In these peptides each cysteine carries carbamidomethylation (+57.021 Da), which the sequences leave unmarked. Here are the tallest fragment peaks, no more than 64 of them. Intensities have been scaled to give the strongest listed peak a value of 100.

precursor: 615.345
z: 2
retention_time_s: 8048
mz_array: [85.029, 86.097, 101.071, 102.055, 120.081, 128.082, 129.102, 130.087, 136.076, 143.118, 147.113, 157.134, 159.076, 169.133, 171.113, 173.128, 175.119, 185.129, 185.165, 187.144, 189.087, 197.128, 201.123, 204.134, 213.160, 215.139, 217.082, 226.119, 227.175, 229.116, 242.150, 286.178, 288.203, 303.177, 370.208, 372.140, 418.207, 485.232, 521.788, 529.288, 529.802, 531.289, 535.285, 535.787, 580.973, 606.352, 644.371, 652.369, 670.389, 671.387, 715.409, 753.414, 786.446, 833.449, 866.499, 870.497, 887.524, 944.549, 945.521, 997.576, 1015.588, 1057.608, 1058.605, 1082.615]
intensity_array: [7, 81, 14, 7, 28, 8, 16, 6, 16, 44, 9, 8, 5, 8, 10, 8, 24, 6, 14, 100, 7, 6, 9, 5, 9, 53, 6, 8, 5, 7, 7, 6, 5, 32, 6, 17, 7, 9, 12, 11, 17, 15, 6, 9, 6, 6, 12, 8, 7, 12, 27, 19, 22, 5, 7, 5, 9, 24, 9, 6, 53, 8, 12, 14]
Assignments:
| m/z | ion |
|---|---|
| 175.119 | y(1) +R |
| 303.177 | y(2) +Q |
| 418.207 | y(3) +D |
| 531.289 | y(4) +L |
| 644.371 | y(5) +L |
| 715.409 | y(6) +A |
| 786.446 | y(7) +A |
| 215.139 | b(2) +TL |
| 286.178 | b(3) +A |
| 197.128 | b(2)-H2O |
| 187.144 | a(2) |
| 157.134 | int LA-CO |
| 159.076 | int GT |
| 185.129 | int LA |
| 201.123 | int LD-CO |
| 227.175 | int LL |
| 229.116 | int LD |
| 242.150 | int LAG |
| 86.097 | immonium L/I |
| 101.071 | immonium Q |
Proposed peptides:
1) TLAGTAALLDQR, 99%
Mods: none
Intensity explained: 46%
Bonds covered: 9 of 11
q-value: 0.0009
Observed mass: 1228.675 Da
Order taken from the database: T1-L2, G4-T5

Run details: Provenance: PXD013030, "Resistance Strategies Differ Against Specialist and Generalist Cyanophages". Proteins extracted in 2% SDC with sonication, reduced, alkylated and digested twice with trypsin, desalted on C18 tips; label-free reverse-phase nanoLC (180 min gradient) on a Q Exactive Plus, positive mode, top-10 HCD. Recorded for this sample: organism: Synechococcus; treatment: uninfected. The peptides result from digestion with trypsin. Precursors were fragmented using HCD.